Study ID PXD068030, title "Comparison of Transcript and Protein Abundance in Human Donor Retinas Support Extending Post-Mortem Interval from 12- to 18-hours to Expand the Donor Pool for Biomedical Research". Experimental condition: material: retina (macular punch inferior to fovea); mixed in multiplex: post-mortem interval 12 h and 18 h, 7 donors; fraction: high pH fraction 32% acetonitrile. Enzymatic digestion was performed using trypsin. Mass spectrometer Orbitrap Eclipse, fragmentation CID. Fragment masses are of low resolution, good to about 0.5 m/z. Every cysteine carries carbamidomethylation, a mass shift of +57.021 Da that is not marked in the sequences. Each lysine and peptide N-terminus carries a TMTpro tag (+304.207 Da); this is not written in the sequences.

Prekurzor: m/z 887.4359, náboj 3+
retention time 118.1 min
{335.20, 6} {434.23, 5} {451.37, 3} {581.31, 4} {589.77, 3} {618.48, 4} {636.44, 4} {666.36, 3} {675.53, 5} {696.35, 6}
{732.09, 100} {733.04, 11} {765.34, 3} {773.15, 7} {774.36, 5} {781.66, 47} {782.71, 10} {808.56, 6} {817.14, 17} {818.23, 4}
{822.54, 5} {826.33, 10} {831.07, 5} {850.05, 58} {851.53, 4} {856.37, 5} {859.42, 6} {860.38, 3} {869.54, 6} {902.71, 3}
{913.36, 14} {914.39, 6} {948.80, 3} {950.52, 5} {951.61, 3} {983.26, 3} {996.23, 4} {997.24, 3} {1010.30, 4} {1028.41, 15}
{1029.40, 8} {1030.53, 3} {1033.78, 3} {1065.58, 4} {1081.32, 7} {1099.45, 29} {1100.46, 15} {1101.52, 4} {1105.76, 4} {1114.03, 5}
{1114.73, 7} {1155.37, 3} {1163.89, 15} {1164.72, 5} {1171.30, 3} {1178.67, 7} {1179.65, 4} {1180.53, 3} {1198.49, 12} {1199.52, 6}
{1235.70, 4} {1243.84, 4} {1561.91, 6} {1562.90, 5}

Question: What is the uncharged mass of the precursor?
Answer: M = (m/z − 1.00728) × 3 = 2659.286 Da.

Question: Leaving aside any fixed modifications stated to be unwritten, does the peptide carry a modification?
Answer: Modifications to report: none.

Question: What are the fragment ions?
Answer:
  335.20 y2
  434.23 y3
  581.31 y4
  636.44 b3
  696.35 y5
  732.09 b10²⁺
  781.66 b11²⁺
  817.14 b12²⁺
  822.54 b4
  856.37 y6
  913.36 y7
  914.39 y7 M+1
  950.52 b5
  951.61 b5 M+1
  1010.30 y8-H2O
  1028.41 y8
  1029.40 y8 M+1
  1065.58 b6
  1099.45 y9
  1100.46 y9 M+1
  1163.89 b18²⁺
  1178.67 b7
  1179.65 b7 M+1
  1198.49 y10
  1199.52 y10 M+1
  1235.70 b8
  1561.91 b11
  1562.90 b11 M+1

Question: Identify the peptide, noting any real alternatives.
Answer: LAFWQDLGNLVADGCDFVCR
Assignment confidence: 99%

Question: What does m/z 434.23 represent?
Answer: m/z 434.23 is y3: the last 3 residues (VCR), charge 1+.

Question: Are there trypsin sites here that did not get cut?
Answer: Count: 0.

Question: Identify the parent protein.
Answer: Cation-dependent mannose-6-phosphate receptor (M6PR, P20645), residues 226 to 245.

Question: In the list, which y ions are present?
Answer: y2, y3, y4, y5, y6, y7, y8, y9 and y10.